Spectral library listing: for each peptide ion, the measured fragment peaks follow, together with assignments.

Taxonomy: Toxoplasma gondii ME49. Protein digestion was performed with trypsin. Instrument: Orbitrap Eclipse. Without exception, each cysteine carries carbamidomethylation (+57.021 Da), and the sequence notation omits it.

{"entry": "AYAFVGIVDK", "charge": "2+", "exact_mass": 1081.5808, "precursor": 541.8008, "msms": [[84.044,15],[84.080,33,"imm K-NH3"],[86.096,100,"imm L/I"],[101.071,9],[102.055,7],[110.071,24],[116.071,12],[120.081,44,"imm F"],[127.086,7],[129.102,54,"y1-H2O"],[130.066,7],[130.086,16,"y1-NH3"],[133.042,6],[136.075,69,"imm Y"],[143.118,20,"GI-CO internal"],[147.113,21,"y1"],[148.883,10],[148.893,15],[148.915,16],[148.925,12],[161.092,20],[164.635,7],[171.114,12,"GI internal"],[175.119,32],[181.501,12],[185.165,10],[191.117,9],[197.128,8],[201.124,11],[207.113,67,"a2"],[215.138,13],[234.122,8],[235.108,37,"b2"],[243.134,18],[258.144,9],[262.141,12,"y2"],[272.172,9],[290.185,9],[306.144,12,"b3"],[357.179,13],[361.208,18,"y3"],[373.206,15],[375.204,12,"AFVG internal"],[474.285,11],[482.306,12],[503.331,18],[531.313,27,"y5"],[579.362,48],[630.382,32,"y6"],[660.852,10],[666.393,54],[679.351,8],[718.364,12],[726.426,12],[727.388,8],[745.402,40],[765.462,27],[777.450,25,"y7"],[778.426,10],[788.407,10],[839.486,8],[840.471,26],[848.486,49,"y8"],[858.488,17]]}
How sure: 0.99

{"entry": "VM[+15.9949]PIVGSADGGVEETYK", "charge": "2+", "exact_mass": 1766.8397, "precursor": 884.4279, "msms": [[136.075,8,"imm Y"],[166.086,77],[183.149,52,"PI-CO internal"],[211.144,40,"PI internal"],[230.085,13],[247.111,32,"b2"],[253.953,7],[293.654,6],[310.177,8,"y2"],[310.214,19,"PIV internal"],[310.804,7],[411.222,7,"y3"],[420.288,6],[429.254,11,"a4"],[457.246,10,"b4"],[540.267,8,"y4"],[669.309,10,"y5"],[761.377,45,"y15++"],[882.422,35,"y8"],[997.453,17,"y9"],[1068.487,18,"y10"],[1155.522,20,"y11"],[1194.546,13],[1212.540,96,"y12"],[1311.609,100,"y13"],[1336.323,9],[1424.658,10],[1521.743,93,"y15"]]}
How sure: 0.99

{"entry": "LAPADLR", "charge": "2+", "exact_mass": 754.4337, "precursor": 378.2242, "msms": [[70.065,81,"imm P"],[72.081,15],[84.044,3],[84.080,22],[86.096,62,"imm L/I"],[101.107,2],[110.071,4],[115.086,2],[116.070,3],[120.081,64],[129.102,12],[130.086,4],[136.075,68],[141.102,13,"AP-CO internal"],[143.118,17],[147.113,7],[155.080,2],[156.114,2],[157.133,27,"a2"],[158.092,4,"y1-NH3"],[165.102,7],[166.086,24],[169.097,6,"AP internal"],[171.113,4],[175.119,20,"y1"],[177.103,2],[181.133,9],[185.128,7,"b2"],[185.165,3],[198.123,5],[201.124,5,"DL-CO internal"],[202.083,4],[212.103,3],[226.155,4],[229.119,5,"DL internal"],[233.129,10],[244.166,19],[247.145,3],[261.122,2],[271.176,5,"y2-NH3"],[282.158,2],[284.124,12,"PAD internal"],[285.157,4],[286.164,36,"y5++"],[288.203,100,"y2"],[294.154,2],[294.188,3],[299.134,2],[312.166,4],[313.151,11],[313.187,2],[330.177,19],[357.249,3],[403.230,17,"y3"],[409.218,3],[410.205,4],[427.230,7],[448.255,4],[474.268,43,"y4"],[543.324,5],[554.293,3,"y5-NH3"],[571.320,34,"y5"],[585.359,3],[642.362,5,"y6"]]}
How sure: 0.99

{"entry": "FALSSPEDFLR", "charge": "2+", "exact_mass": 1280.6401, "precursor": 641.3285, "msms": [[90.541,1],[101.513,1],[103.772,1],[104.053,1],[110.071,2],[120.071,2],[120.081,33,"imm F"],[157.133,3],[173.129,3,"LS-CO internal"],[175.118,6,"y1"],[191.118,29,"a2"],[201.123,6,"LS internal"],[219.113,49,"b2"],[270.144,4],[272.162,3,"ALS internal"],[287.176,5],[304.129,5],[332.197,7,"b3"],[343.175,2],[353.152,2],[375.167,5],[388.702,13,"y6++"],[401.216,3,"b4-H2O"],[423.212,6,"y7-H2O++"],[432.216,6,"y7++"],[435.273,9,"y3"],[550.301,9,"y4"],[679.344,5,"y5"],[759.377,5],[776.395,72,"y6"],[863.428,44,"y7"],[914.446,5],[932.459,4],[950.460,100,"y8"],[1045.522,3],[1050.585,4],[1063.544,49,"y9"],[1134.583,14,"y10"]]}
How sure: 0.99

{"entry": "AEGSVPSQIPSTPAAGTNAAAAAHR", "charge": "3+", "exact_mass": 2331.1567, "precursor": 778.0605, "msms": [[129.065,5],[146.091,5],[175.118,8,"y1"],[201.086,6,"b2"],[211.118,4],[212.102,3],[239.113,13],[240.097,17,"b3-H2O"],[257.123,11],[258.107,12,"b3"],[295.140,6,"PSQ-H2O internal"],[304.161,7],[313.150,18,"PSQ internal"],[327.129,12,"b4-H2O"],[345.140,4,"b4"],[351.129,7],[352.114,4],[367.171,5],[368.156,21],[387.150,3],[398.241,4],[416.212,7],[426.234,13,"PSQI internal"],[432.219,15],[454.246,4,"y4"],[480.173,4],[496.213,4],[497.199,12],[525.286,6,"y5"],[545.304,17],[589.805,13,"y13++"],[596.325,9,"y6"],[640.324,4,"y14++"],[640.800,7],[667.363,5,"y7"],[683.261,5],[704.827,3],[708.366,28],[711.362,5,"y23+++"],[728.875,4],[732.371,28,"y16++"],[759.858,4],[760.346,16],[768.857,100],[781.404,8,"y8"],[788.912,6,"y17++"],[851.424,4,"b9-H2O"],[855.435,13],[869.442,4,"b9"],[912.456,59],[935.981,3,"y20-H2O++"],[939.471,13,"y10"],[944.984,30,"y20++"],[1010.510,9,"y11"],[1023.483,4],[1041.499,44],[1152.536,4],[1170.541,34],[1178.601,29,"y13"],[1280.599,6],[1281.584,9],[1298.601,37],[1366.685,3,"y15"],[1463.735,47,"y16"]]}
How sure: 0.99